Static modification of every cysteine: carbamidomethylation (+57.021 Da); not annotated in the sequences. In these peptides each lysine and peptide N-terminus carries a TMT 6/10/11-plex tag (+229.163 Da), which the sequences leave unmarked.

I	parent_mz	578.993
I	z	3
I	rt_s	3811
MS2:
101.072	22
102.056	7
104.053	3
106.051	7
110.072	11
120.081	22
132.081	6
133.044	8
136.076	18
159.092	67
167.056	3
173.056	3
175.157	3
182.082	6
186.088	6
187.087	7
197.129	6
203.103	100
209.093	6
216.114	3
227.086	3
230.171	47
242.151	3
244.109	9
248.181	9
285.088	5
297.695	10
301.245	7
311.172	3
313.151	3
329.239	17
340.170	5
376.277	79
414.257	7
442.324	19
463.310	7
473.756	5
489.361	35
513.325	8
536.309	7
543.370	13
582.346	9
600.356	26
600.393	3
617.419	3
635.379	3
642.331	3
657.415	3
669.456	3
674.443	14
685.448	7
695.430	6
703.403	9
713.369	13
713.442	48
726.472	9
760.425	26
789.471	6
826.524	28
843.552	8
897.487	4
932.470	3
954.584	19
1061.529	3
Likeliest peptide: VITCGWDGQIK
Certainty: high
Other contenders: nothing close
Mods: only the fixed ones; Chemical formula: C72[13C]8H129N17[15N]2O21S; Calculated monoisotopic mass: 1733.9540 Da; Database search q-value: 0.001; Protein: Pre-mRNA-processing factor 17 (CDC40, I3K6Z2); Precursor neutral mass: 1733.957 Da; Order not fixed by the main ion series: none
What each peak is: 376.277 (y(1)) | 489.361 (y(2)) | 617.419 (y(3)) | 674.443 (y(4)) | 789.471 (y(5)) | 329.239 (b(1)) | 442.324 (b(2)) | 543.370 (b(3)) | 703.403 (b(4)) | 760.425 (b(5)) | 1061.529 (b(7)) | 600.393 (y(3)-17) | 657.415 (y(4)-17) | 301.245 (a(1)) | 101.072 (Imm-Q) | 133.044 (Imm-C(cam)) | 159.092 (Imm-W) | 230.171 (tag ion)

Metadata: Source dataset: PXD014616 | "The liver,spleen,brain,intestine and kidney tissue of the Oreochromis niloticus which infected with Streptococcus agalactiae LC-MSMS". Origin (species): Oreochromis niloticus niloticus. The sample: fraction: 5. The protein sample was treated with trypsin for digestion. The spectra come from Q Exactive, and fragmentation was by HCD.